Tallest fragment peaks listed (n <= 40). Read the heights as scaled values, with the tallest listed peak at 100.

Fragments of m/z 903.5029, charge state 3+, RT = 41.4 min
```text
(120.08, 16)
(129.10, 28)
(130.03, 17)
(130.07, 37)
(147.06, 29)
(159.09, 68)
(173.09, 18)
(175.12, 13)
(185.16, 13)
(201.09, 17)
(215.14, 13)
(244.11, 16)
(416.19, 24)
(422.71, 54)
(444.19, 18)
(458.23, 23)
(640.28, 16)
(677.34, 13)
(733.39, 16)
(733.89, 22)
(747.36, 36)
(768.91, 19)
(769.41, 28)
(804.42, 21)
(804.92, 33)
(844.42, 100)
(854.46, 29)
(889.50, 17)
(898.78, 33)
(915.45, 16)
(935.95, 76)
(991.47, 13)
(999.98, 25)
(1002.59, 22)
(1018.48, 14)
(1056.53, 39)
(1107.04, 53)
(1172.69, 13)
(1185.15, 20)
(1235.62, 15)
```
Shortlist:
* LGADTTKKHAEEALAAVLESIKEGVK (prob. 60%)
* other (prob. 40%)
Neutral mass: 2707.487 Da
Explained peaks: 129.10 = y(1)-H2O; 458.23 = b(5); 733.39 = b(14)++; 733.89 = b(14)++ isotope; 768.91 = b(15)++; 769.41 = b(15)++ isotope; 804.42 = b(16)++; 804.92 = b(16)++ isotope; 889.50 = y(8); 1002.59 = y(9); 1172.69 = y(11)

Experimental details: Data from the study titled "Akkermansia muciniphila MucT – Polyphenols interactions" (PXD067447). The sample derives from Akkermansia muciniphila ATCC BAA-835. Experimental condition: strain: MucT (ATCC BAA-835); material: cells; medium: basal medium; treatment: vehicle control; time: 21 h. The digestion used trypsin. Fragmentation by HCD; spectra measured on Orbitrap Exploris 480.